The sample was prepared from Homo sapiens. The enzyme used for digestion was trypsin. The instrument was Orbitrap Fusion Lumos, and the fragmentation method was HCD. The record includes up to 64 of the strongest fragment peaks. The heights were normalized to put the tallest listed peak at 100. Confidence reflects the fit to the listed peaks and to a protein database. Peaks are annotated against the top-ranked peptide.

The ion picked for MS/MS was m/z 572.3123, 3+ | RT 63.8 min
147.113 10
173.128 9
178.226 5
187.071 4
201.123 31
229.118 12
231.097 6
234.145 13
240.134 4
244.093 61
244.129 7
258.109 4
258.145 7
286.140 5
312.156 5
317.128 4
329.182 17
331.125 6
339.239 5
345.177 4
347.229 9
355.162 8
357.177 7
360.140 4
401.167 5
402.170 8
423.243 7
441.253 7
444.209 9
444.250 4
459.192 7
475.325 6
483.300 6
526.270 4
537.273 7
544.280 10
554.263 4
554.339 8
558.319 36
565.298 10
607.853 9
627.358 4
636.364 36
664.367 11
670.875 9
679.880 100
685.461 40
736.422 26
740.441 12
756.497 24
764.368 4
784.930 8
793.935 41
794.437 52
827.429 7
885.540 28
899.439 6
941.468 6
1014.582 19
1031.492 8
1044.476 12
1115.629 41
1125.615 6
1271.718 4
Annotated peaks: y1+ at 147.113 | y2+ at 234.145 | y3+ at 347.229 | y4+ at 475.325 | y6+ at 685.461 | y7+ at 756.497 | y8+ at 885.540 | y9+ at 1014.582 | y10+ at 1115.629 | y10++ at 558.319 | y11++ at 607.853 | y12+ at 1271.718 | y12++ at 636.364 | y13++ at 679.880 | y14++ at 736.422 | y15++ at 793.935 | b3+ at 244.093 | b4+ at 357.177 | b5+ at 444.209 | y12-H2O++ at 627.358 | y13-H2O++ at 670.875 | y15-H2O++ at 784.930 | a4+ at 329.182 | internal LS-CO at 173.128 | internal AD at 187.071 | internal LS at 201.123 | internal DL at 229.118 | internal TE at 231.097 | internal LSG-H2O at 240.134 | internal SGV at 244.129 | internal LSG at 258.145 | internal PLK at 339.239 | internal SGVT at 345.177 | internal TEE at 360.140 | y15++ isotope at 794.437
Leading candidate: GADLSGVTEEAPLKLSK
Est. probability: 0.99
Modifications: none
Intensity explained: 78%
Bonds covered: 14 of 16
Source protein: Alpha-1-antitrypsin (SERPINA1, P01009)
Residues: 339-355
Organism: Homo sapiens
Peptide ends: one end was not made by the enzyme
Order taken from the database: G1-A2, P12-L13